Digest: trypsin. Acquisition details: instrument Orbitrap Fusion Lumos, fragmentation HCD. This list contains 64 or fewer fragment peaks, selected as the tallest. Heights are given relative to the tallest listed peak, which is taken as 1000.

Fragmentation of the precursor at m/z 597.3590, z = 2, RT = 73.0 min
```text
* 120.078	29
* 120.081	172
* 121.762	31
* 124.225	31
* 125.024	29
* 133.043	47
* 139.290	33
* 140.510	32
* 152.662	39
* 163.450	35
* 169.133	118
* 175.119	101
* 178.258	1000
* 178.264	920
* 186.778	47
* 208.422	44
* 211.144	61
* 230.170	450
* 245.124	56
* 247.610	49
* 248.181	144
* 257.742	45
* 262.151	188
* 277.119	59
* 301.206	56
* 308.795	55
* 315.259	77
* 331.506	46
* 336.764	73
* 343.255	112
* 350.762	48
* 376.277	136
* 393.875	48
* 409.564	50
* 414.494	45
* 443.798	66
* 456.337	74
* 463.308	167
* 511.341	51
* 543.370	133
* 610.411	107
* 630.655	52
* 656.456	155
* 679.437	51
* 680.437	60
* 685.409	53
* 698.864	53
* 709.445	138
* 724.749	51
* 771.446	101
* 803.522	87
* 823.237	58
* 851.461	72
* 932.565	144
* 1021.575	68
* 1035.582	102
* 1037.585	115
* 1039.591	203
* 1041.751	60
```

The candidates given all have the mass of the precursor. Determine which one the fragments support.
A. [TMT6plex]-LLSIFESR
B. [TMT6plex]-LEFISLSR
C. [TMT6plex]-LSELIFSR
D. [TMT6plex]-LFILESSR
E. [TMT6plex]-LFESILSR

A, sequence [TMT6plex]-LLSIFESR.

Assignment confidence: 0.99
Assignments: 175.119: y1, 262.151: y2, 851.461: y7, 343.255: b1, 456.337: b2, 543.370: b3, 656.456: b4, 803.522: b5, 932.565: b6, 245.124: y2-NH3, 315.259: a1, 120.081: F immonium, 230.170: intact tag